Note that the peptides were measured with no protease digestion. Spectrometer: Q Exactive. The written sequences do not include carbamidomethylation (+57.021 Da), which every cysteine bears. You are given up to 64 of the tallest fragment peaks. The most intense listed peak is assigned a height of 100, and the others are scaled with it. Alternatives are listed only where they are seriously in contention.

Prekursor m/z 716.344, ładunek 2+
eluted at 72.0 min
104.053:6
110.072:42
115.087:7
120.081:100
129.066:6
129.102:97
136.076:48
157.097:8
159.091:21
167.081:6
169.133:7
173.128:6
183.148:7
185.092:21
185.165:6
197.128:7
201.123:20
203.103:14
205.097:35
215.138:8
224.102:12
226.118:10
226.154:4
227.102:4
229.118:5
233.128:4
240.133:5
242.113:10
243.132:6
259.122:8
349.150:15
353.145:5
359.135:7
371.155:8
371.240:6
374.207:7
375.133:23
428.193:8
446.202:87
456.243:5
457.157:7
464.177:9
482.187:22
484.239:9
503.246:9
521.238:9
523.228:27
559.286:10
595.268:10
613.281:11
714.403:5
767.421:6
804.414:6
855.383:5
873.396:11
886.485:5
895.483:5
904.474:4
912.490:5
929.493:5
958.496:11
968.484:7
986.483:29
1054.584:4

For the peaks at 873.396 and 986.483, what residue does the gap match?
The match is leucine or isoleucine (L/I): gap 113.087, residue mass 113.084.

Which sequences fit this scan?
EPGTDLPYLPSGW
Estimated confidence: near certain
Alternatives: none

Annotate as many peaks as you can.
y(4)	446.20
imm. Y	136.08
y(1)	205.10
b(9)	986.48
b(5)-H2O	482.19
imm. W	159.09
y(3)	349.15
internal PSG-H2O	224.10
b(8)	873.40
b(6)	613.28
b(6)-H2O	595.27
internal PSG	242.11
y(5)	559.29
internal PGTDL	484.24
internal PGTD	371.16
y(4)-H2O	428.19
internal LPY	374.21
b(8)-H2O	855.38
b(2)	227.10